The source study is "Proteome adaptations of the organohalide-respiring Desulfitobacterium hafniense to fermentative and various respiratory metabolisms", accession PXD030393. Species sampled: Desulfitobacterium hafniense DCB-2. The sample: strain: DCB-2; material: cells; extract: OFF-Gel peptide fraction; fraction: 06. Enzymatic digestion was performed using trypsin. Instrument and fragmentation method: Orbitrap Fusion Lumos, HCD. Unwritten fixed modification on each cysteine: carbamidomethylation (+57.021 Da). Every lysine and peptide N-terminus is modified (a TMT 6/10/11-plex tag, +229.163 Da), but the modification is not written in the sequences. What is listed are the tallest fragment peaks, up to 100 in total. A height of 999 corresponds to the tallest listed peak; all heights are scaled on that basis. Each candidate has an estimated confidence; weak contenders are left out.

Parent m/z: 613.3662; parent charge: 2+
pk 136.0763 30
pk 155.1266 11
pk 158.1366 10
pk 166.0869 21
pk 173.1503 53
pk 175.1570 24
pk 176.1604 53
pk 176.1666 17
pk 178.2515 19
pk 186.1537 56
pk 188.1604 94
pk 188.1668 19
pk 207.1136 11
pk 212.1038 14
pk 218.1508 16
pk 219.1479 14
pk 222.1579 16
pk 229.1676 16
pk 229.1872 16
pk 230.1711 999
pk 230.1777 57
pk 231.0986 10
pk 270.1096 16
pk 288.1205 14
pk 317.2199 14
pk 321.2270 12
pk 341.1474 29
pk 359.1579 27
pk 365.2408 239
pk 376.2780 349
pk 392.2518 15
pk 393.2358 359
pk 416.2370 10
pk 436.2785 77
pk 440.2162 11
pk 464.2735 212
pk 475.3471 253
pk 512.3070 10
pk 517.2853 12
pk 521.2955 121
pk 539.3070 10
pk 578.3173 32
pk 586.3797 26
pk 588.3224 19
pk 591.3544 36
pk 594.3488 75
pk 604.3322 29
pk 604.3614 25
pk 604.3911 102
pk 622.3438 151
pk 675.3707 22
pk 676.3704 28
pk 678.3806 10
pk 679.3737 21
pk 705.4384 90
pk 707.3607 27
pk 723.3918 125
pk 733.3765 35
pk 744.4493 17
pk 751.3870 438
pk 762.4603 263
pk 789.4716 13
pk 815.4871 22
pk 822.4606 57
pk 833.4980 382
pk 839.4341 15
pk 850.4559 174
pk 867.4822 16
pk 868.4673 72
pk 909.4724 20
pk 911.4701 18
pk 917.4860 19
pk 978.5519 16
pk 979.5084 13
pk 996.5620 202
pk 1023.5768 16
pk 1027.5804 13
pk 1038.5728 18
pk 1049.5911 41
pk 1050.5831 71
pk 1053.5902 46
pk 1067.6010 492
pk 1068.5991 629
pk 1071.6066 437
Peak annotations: 376.2780 (y1), 475.3471 (y2), 604.3911 (y3), 705.4384 (y4), 762.4603 (y5), 833.4980 (y6), 393.2358 (b1), 464.2735 (b2), 521.2955 (b3), 622.3438 (b4), 751.3870 (b5), 850.4559 (b6), 586.3797 (y3-H2O), 744.4493 (y5-H2O), 815.4871 (y6-H2O), 604.3322 (b4-H2O), 733.3765 (b5-H2O), 365.2408 (a1), 436.2785 (a2), 594.3488 (a4), 723.3918 (a5), 822.4606 (a6), 604.3614 (precursor-H2O²⁺), 231.0986 (int(TE)), 270.1096 (int(GTE-H2O)), 288.1205 (int(GTE)), 359.1579 (int(AGTE)), 136.0763 (Y immonium), 230.1711 (cleaved tag)
Shortlist:
1. YAGTEVK, firm
PTMs: only the fixed ones
Elemental formula: C50[13C]8H94N10[15N]2O16
Calculated mass: 1224.7120 Da
Precursor error: +4.8 ppm
Matched intensity: 61%
Cleavages seen: 6 of 6
Species: Desulfitobacterium hafniense